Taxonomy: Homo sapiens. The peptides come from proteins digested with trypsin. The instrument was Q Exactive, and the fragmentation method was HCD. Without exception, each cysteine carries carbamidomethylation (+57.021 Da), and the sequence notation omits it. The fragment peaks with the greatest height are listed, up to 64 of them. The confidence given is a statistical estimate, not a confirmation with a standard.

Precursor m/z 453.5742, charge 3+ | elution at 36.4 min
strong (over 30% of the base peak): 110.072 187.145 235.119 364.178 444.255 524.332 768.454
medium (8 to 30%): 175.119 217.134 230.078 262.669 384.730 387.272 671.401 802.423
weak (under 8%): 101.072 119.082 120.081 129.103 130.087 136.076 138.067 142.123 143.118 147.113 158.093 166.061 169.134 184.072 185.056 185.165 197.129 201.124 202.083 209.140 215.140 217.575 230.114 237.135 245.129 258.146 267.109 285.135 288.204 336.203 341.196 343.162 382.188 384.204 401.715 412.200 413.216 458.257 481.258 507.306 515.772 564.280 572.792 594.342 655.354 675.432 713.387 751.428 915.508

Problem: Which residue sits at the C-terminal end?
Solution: K, lysine.

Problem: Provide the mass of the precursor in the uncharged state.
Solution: By the relation M = (m/z − 1.00728) × 3, M is 1357.701 Da.

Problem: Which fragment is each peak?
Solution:
110.07,imm H
120.08,imm F
129.10,y1-H2O
130.09,y1-NH3
147.11,y1
187.15,a2
197.13,b2-H2O
215.14,b2
258.15,y2-H2O
343.16,int. IND
401.72,y5++
413.22,y3
458.26,y6++
515.77,y7++
564.28,y8-NH3++
572.79,y8++
655.35,y4
802.42,y5
915.51,y6

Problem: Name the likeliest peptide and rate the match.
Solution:
* TINDIFK(+114.04)HEK [99%]

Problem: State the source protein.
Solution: AT-rich interactive domain-containing protein 5B (ARID5B, Q14865), residues 768 to 777.